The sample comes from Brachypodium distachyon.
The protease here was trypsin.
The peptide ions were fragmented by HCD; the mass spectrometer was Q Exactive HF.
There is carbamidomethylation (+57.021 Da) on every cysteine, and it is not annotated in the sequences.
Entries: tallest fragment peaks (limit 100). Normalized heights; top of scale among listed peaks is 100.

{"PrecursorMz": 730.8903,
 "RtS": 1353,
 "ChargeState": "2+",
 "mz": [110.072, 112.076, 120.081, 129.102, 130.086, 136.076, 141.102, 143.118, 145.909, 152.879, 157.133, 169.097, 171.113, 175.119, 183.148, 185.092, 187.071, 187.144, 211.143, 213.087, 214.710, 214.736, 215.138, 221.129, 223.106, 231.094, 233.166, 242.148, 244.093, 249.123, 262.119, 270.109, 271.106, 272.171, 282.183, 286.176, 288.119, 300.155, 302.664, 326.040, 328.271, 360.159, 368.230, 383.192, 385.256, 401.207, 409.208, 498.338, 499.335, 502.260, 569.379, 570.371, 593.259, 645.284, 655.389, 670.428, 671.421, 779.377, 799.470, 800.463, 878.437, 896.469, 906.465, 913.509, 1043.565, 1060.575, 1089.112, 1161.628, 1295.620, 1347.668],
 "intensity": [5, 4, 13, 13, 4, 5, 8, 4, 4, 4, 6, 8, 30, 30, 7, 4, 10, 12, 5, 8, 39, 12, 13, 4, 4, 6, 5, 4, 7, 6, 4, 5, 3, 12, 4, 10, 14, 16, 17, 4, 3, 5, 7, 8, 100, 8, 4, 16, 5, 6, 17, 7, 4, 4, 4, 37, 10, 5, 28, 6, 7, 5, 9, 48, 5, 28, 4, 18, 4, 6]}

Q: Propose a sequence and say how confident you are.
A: LGETFNETAIPLR, 99%

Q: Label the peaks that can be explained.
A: {"y1": 175.12, "y3": 385.26, "y4": 498.34, "y5": 569.38, "y6": 670.43, "y7": 799.47, "y8": 913.51, "y9": 1060.58, "y10": 1161.63, "y12": 1347.67, "b2": 171.11, "b3": 300.16, "b4": 401.21, "y3-NH3": 368.23, "y8-NH3": 896.47, "y9-NH3": 1043.57, "b4-H2O": 383.19, "b6-NH3": 645.28, "a2": 143.12, "int(IP-CO)": 183.15, "int(GE)": 187.07, "int(IP)": 211.14, "int(TF-CO)": 221.13, "int(NE)": 244.09, "int(TF)": 249.12, "int(FN)": 262.12, "int(GET-H2O)": 270.11, "int(AIP)": 282.18, "int(TAI)": 286.18, "int(GET)": 288.12, "immonium F": 120.08}

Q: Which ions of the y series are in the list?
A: y1, y3, y4, y5, y6, y7, y8, y9, y10 and y12.